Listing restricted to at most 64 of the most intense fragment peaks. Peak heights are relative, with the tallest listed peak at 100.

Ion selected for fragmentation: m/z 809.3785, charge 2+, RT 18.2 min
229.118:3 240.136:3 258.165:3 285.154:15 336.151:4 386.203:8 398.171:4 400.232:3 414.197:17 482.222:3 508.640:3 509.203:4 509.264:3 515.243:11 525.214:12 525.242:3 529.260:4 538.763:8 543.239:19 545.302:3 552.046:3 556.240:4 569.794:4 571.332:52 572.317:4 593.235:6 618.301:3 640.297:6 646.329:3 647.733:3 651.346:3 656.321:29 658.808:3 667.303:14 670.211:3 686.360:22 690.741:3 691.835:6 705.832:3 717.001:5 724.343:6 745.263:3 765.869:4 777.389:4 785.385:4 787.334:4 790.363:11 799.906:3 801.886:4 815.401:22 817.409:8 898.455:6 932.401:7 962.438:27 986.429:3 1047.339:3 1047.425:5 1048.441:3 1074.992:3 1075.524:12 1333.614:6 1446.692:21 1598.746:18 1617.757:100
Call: GNIEEIM[Oxidation]EDPWIR
ID confidence: 0.99
Molecular formula: C70H108N18O24S | Calculated monoisotopic mass: 1616.7505 Da | Precursor mass error: -4.9 ppm | Intensity explained: 66% | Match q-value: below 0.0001 | Source protein: Nitrogen permease reactivator protein (NPR1, P22211) | Residues: 731-743 | Organism: Saccharomyces cerevisiae | Order not shown by the fragments: G1-N2, P10-R13
Peak assignments:
229.118 3 n/a
240.136 3 n/a
258.165 3 n/a
285.154 15 b3
336.151 4 n/a
386.203 8 a4
398.171 4 n/a
400.232 3 n/a
414.197 17 b4
482.222 3 n/a
508.640 3 n/a
509.203 4 n/a
509.264 3 n/a
515.243 11 a5
525.214 12 n/a
525.242 3 n/a
529.260 4 y8-18^2
538.763 8 n/a
543.239 19 b5
545.302 3 n/a
552.046 3 n/a
556.240 4 n/a
569.794 4 n/a
571.332 52 y4
572.317 4 n/a
593.235 6 n/a
618.301 3 n/a
640.297 6 n/a
646.329 3 n/a
647.733 3 n/a
651.346 3 n/a
656.321 29 b6
658.808 3 n/a
667.303 14 y10^2
670.211 3 n/a
686.360 22 y5
690.741 3 n/a
691.835 6 n/a
705.832 3 n/a
717.001 5 n/a
724.343 6 n/a
745.263 3 n/a
765.869 4 n/a
777.389 4 n/a
785.385 4 n/a
787.334 4 n/a
790.363 11 n/a
799.906 3 n/a
801.886 4 n/a
815.401 22 y6
817.409 8 n/a
898.455 6 n/a
932.401 7 b8
962.438 27 y7
986.429 3 n/a
1047.339 3 n/a
1047.425 5 b9
1048.441 3 n/a
1074.992 3 n/a
1075.524 12 y8
1333.614 6 y10
1446.692 21 y11
1598.746 18 n/a
1617.757 100 p

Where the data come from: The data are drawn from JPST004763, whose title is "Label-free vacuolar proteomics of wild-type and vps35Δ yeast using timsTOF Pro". The material is from Saccharomyces cerevisiae. Proteolytic enzyme: trypsin. The measurements were made on timsTOF Pro.